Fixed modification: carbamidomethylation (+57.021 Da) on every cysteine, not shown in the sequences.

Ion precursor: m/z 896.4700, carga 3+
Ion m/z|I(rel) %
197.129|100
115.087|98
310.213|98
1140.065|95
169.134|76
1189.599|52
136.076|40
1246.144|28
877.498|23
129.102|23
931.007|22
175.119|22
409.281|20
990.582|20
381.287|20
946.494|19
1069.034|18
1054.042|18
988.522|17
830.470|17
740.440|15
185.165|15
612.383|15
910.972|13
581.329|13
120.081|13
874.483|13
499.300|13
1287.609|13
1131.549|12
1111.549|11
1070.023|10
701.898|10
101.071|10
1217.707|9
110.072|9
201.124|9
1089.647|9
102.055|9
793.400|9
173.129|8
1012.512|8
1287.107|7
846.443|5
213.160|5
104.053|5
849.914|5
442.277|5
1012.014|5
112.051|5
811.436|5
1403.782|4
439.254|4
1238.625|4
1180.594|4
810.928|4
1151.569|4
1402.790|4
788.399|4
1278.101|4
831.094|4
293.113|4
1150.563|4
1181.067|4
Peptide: PVLVGDMDNSGSLNAQVIHQLGPGLR - 0.99
Formula: C115H191N35O37S | Intensity explained: 71% | Source protein: Mitochondrial import receptor subunit TOM40 homolog (TOMM40, O96008) | Taxon: Homo sapiens | Residues the ladder does not order: P1-V2, N9-S10, G11-L13, N14-A15, P23-L25
Assignments: 175.12 is y1, 442.28 is y4, 499.30 is y5, 612.38 is y6, 740.44 is y7, 877.50 is y8, 439.25 is y8++, 990.58 is y9, 1089.65 is y10, 1217.71 is y11, 1402.79 is y13, 701.90 is y13++, 830.47 is y16++, 931.01 is y18++, 988.52 is y19++, 1054.04 is y20++, 1111.55 is y21++, 1140.07 is y22++, 1189.60 is y23++, 793.40 is y23+++, 1246.14 is y24++, 831.09 is y24+++, 197.13 is b2, 310.21 is b3, 409.28 is b4, 581.33 is b6, 1131.55 is y22-NH3++, 1180.59 is y23-H2O++, 169.13 is a2, 381.29 is a4, 173.13 is internal SL-CO, 185.17 is internal VL-CO, 201.12 is internal SL, 213.16 is internal VL, 101.07 is immonium Q, 104.05 is immonium M, 110.07 is immonium H, 1403.78 is y13 M+1

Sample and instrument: The sample was taken from Homo sapiens. Experimental condition: strain: K562; material: nuclear fraction; extract: total protein; method: nanoLC-MS/MS Q Exactive Plus, data-dependent. MS2 fragmentation method: HCD.